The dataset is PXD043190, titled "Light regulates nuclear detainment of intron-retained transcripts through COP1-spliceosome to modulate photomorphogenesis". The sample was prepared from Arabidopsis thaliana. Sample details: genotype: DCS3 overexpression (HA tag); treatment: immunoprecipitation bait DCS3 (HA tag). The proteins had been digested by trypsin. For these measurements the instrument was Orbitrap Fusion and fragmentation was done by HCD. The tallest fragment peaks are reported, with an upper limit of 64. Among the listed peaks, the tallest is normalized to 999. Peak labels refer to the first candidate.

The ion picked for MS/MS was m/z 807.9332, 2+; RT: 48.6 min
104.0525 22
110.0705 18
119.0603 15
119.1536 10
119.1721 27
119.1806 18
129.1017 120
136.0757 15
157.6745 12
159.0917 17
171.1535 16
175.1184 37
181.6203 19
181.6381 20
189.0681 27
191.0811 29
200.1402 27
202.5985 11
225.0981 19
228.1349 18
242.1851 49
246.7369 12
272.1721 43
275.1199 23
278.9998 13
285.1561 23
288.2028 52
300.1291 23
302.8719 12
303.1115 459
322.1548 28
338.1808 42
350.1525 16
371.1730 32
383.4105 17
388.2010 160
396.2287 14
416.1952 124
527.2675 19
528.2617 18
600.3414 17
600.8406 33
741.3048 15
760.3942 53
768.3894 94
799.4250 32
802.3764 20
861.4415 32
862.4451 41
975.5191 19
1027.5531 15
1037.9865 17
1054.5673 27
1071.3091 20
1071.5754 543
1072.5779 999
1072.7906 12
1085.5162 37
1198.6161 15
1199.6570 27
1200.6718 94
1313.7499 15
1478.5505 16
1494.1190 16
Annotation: y10 = 1071.58, b3 = 303.11, a4 = 388.20, b4 = 416.20, y7 = 760.39, y2 = 288.20, y1 = 175.12, y8 = 861.44, prec-NH3^2 = 799.43, b2 = 189.07, a3 = 275.12, internal GNL = 285.16, imm. M = 104.05, b5-NH3 = 527.27, y11^2 = 600.34, b12 = 1198.62
ID: MGNLKPLTGTQGEIR, 99%
Formula: C68H119N21O22S
Monoisotopic mass: 1613.8559 Da
Mass error: -2.5 ppm
Matched intensity: 42%
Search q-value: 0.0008